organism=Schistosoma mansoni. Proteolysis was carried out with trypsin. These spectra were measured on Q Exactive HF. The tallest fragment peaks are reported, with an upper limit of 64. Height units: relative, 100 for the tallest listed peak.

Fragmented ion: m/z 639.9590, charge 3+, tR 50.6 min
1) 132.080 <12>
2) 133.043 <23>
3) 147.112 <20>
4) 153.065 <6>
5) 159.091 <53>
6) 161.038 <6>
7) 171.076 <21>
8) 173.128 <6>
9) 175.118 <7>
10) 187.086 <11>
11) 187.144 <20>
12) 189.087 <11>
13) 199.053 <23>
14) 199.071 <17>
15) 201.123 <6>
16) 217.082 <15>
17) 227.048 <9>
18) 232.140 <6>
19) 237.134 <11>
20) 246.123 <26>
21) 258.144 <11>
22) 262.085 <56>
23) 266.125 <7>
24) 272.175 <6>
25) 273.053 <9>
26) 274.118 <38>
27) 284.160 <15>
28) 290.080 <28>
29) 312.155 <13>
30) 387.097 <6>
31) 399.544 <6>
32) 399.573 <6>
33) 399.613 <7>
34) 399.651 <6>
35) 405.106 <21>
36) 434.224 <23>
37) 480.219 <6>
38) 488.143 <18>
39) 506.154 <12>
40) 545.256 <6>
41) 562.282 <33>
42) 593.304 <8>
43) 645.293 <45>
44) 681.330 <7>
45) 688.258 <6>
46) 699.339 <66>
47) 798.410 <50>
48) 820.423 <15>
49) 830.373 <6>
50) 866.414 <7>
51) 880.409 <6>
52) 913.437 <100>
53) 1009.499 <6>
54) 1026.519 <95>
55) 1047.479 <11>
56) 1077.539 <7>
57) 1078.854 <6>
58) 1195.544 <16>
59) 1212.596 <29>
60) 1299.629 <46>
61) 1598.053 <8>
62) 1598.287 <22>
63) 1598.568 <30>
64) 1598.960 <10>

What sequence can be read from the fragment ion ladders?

The precursor is at m/z 639.9590, its charge is 3+, and its neutral mass is 1916.855 Da.

Beginning at water plus a proton (19.018), read the y ions from the C-terminus:
y1 147.112: +128.094 = K
y(n) 434.224: +287.112 = a gap that could be T + W
y(n) 562.282: +128.058 = Q
y(n) 699.339: +137.057 = H
y(n) 798.410: +99.071 = V
y(n) 913.437: +115.027 = D
y(n) 1026.519: +113.082 = L/I
y(n) 1212.596: +186.077 = W
y(n) 1299.629: +87.033 = S
Delta (MH+ - last y): 618.23 = a gap, left open

For the b series, read from the N-terminus and start from a proton (1.007):
b2 290.080: +289.073 = a gap that could be C(+57.02) + E
b3 405.106: +115.026 = D
b4 506.154: +101.048 = T

From b 506.154, y 1299.629 and the neutral mass: 113.09 = L/I

That gives {289.073}DTLSWLDVHQ{287.112}K; these steps do not settle the rest. L stands for leucine or isoleucine, which have the same mass.

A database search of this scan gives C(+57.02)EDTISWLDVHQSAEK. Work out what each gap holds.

The gap of 289.073 is C(+57.02)E, calculated 289.073.
The gap of 287.112 is SAE, calculated 287.112.
Calculated mass 1916.857 Da; observed 1916.855 Da.

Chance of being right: 99%
Peak labels:
ion	m/z
y1	147.112
y4	434.224
y5	562.282
y6	699.339
y7	798.410
y8	913.437
y9	1026.519
y10	1212.596
y11	1299.629
b2	290.080
b3	405.106
b4	506.154
y2-H2O	258.144
y5-NH3	545.256
y6-H2O	681.330
y9-NH3	1009.499
b3-H2O	387.097
b4-H2O	488.143
b6-H2O	688.258
a1	133.043
a2	262.085
internal IS-CO	173.128
internal DT-CO	189.087
internal DT-H2O	199.071
internal IS	201.123
internal DT	217.082
internal VH	237.134
internal SW-CO	246.123
internal HQ	266.125
internal SW	274.118
internal DVHQ	480.219
imm. W	159.091